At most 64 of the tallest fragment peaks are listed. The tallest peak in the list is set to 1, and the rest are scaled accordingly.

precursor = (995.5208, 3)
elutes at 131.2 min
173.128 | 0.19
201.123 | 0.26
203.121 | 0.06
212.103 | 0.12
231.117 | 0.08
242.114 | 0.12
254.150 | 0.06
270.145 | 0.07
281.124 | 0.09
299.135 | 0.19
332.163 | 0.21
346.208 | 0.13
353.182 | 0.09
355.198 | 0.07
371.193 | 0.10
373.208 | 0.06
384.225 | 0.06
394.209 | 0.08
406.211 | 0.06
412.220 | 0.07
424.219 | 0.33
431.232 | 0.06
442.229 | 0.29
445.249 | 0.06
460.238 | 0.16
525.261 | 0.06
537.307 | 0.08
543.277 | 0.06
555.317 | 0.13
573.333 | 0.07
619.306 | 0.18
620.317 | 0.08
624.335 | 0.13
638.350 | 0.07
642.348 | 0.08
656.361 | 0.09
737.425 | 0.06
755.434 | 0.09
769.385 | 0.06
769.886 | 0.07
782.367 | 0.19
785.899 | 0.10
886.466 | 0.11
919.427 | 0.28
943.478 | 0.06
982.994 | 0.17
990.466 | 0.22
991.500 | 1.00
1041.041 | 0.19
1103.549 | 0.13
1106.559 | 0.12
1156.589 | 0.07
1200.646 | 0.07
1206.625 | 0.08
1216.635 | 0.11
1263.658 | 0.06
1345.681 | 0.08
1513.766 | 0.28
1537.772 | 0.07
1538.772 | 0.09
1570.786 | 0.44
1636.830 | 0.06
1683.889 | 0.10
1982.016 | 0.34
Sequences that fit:
  SLSTAITVMVPNSLGPAELLAHYGTDAQK, 0.99
Theoretical neutral mass: 2983.5325 Da
Precursor mass error: +2.7 ppm
Share of listed intensity explained: 77%
Cleavages seen: 17 of 28
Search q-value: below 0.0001
Protein: Acyl-coenzyme A dehydrogenase (B9G79_08260, A0A1Z3N7Y6)
Species: Bdellovibrio bacteriovorus
Precursor neutral mass: 2983.541 Da
Interpreted peaks:
173.128 | 0.19 = a2
201.123 | 0.26 = b2
203.121 | 0.06 = VM-CO internal
212.103 | 0.12 = PN internal
231.117 | 0.08 = VM internal
242.114 | 0.12 = none
254.150 | 0.06 = none
270.145 | 0.07 = b3-H2O
281.124 | 0.09 = PNS-H2O internal
299.135 | 0.19 = PNS internal
332.163 | 0.21 = TVM internal
346.208 | 0.13 = y3
353.182 | 0.09 = none
355.198 | 0.07 = SLGP internal
371.193 | 0.10 = b4-H2O
373.208 | 0.06 = LSTA internal
384.225 | 0.06 = none
394.209 | 0.08 = none
406.211 | 0.06 = none
412.220 | 0.07 = PNSL internal
424.219 | 0.33 = none
431.232 | 0.06 = TVMV internal
442.229 | 0.29 = b5-H2O
445.249 | 0.06 = ITVM internal
460.238 | 0.16 = b5
525.261 | 0.06 = none
537.307 | 0.08 = none
543.277 | 0.06 = y10-H2O 2+
555.317 | 0.13 = b6-H2O
573.333 | 0.07 = b6
619.306 | 0.18 = y6
620.317 | 0.08 = none
624.335 | 0.13 = none
638.350 | 0.07 = none
642.348 | 0.08 = none
656.361 | 0.09 = b7-H2O
737.425 | 0.06 = none
755.434 | 0.09 = b8-H2O
769.385 | 0.06 = none
769.886 | 0.07 = none
782.367 | 0.19 = y7
785.899 | 0.10 = y15 2+
886.466 | 0.11 = b9-H2O
919.427 | 0.28 = y8
943.478 | 0.06 = none
982.994 | 0.17 = y19-NH3 2+
990.466 | 0.22 = y9
991.500 | 1.00 = y19 2+
1041.041 | 0.19 = y20 2+
1103.549 | 0.13 = y10
1106.559 | 0.12 = y21 2+
1156.589 | 0.07 = none
1200.646 | 0.07 = none
1206.625 | 0.08 = y23 2+
1216.635 | 0.11 = y11
1263.658 | 0.06 = none
1345.681 | 0.08 = y12
1513.766 | 0.28 = y14
1537.772 | 0.07 = none
1538.772 | 0.09 = none
1570.786 | 0.44 = y15
1636.830 | 0.06 = none
1683.889 | 0.10 = y16
1982.016 | 0.34 = y19

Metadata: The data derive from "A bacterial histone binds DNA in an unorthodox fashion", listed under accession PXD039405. Conditions of this sample: organism: Bdellovibrio bacteriovorus; material: cells; extract: whole cell extract; method: Q Exactive, HCD, 120 min gradient. The peptides result from digestion with trypsin. Fragmentation = HCD.